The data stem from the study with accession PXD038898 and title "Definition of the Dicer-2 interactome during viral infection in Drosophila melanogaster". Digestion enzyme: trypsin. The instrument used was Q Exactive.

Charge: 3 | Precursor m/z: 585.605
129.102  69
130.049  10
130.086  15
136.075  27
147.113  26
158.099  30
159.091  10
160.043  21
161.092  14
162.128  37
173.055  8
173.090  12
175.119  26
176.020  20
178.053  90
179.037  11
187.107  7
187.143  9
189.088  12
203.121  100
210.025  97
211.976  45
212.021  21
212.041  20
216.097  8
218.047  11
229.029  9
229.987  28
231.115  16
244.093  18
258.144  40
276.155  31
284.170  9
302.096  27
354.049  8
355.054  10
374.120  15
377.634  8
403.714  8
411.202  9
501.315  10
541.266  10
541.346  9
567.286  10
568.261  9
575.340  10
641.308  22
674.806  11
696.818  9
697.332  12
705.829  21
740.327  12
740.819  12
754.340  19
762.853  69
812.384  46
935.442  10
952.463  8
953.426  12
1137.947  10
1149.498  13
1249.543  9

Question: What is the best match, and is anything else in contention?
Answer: MVNEAEKYRNEDEK
Match probability: 0.99

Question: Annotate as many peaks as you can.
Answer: 147.113 [y1 +K] | 276.155 [y2 +E] | 953.426 [y7] | 541.266 [y8++ +K] | 641.308 [y10++ +AE] | 705.829 [y11++ +E] | 762.853 [y12++ +N] | 812.384 [y13++ +V] | 231.115 [b2 +MV] | 740.327 [b12++] | 129.102 [y1-H2O] | 130.086 [y1-NH3] | 258.144 [y2-H2O] | 696.818 [y11-H2O++] | 754.340 [y12-NH3++] | 203.121 [a2] | 374.120 [internal-EDE] | 136.075 [imm. Y]

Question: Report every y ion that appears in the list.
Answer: y1, y2, y7, y8, y10, y11, y12 and y13.

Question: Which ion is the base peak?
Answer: m/z 203.121 = a2; the first 2 residues (MV), charge 1+, minus CO.